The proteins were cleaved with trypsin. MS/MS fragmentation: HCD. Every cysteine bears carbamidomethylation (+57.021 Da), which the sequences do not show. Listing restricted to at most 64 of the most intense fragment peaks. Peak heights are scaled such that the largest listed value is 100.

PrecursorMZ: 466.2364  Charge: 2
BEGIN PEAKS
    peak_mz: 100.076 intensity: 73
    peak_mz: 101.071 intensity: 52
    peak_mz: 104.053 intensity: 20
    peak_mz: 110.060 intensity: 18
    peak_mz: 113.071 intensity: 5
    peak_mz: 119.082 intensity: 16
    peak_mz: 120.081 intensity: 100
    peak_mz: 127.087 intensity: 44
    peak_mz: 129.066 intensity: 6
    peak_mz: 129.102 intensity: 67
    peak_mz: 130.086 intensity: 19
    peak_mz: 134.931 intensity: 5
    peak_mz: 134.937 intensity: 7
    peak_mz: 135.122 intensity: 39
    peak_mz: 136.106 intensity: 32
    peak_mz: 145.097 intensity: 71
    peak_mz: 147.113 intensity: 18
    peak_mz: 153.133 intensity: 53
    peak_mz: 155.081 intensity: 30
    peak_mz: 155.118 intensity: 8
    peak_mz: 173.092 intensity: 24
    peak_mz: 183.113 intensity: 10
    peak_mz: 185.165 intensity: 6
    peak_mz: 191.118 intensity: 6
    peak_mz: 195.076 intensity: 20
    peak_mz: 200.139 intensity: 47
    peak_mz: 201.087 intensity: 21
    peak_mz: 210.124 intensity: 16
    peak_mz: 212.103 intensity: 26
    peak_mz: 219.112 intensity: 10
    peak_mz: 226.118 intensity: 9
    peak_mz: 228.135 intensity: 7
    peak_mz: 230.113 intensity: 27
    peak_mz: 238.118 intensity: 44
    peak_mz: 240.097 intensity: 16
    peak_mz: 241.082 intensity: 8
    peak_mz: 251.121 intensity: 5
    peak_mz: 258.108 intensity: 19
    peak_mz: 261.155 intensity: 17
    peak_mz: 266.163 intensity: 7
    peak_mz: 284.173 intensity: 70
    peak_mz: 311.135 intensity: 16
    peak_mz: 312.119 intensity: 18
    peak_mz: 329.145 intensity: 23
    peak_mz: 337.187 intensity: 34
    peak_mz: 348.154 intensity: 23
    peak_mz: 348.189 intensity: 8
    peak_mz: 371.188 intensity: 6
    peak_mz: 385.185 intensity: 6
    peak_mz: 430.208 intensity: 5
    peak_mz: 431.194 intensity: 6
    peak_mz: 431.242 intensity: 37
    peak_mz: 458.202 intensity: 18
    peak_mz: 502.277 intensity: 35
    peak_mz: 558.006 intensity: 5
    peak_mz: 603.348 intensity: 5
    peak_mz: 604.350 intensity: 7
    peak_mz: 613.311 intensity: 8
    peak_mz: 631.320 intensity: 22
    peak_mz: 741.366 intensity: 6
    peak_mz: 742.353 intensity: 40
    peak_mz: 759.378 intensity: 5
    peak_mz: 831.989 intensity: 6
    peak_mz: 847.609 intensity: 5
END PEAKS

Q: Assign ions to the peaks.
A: y1 153.133 | y2 284.173 | y3 431.242 | y4 502.277 | y5 631.320 | y6 759.378 | b2 173.092 | y1-H2O 135.122 | y1-NH3 136.106 | y2-H2O 266.163 | y5-H2O 613.311 | y6-H2O 741.366 | y6-NH3 742.353 | y6-H2O^2+ 371.188 | b2-H2O 155.081 | a2 145.097 | internal QEA-H2O 311.135 | internal QEA 329.145 | internal EAF 348.154 | Imm-Q 101.071 | Imm-M 104.053 | Imm-F 120.081

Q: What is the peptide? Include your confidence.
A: ATQEAFMK[+6.0201]
Confidence: secure, 99%

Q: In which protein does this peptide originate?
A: Fructose-bisphosphate aldolase B (Aldob, Q91Y97), residues 323 to 330.

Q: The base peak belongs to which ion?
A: That's Imm-F at m/z 120.081, in other words the immonium ion of phenylalanine.

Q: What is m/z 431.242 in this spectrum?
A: mz=431.242; ion=y3; description=the last 3 residues (FMK), charge 1+

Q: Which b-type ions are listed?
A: b2.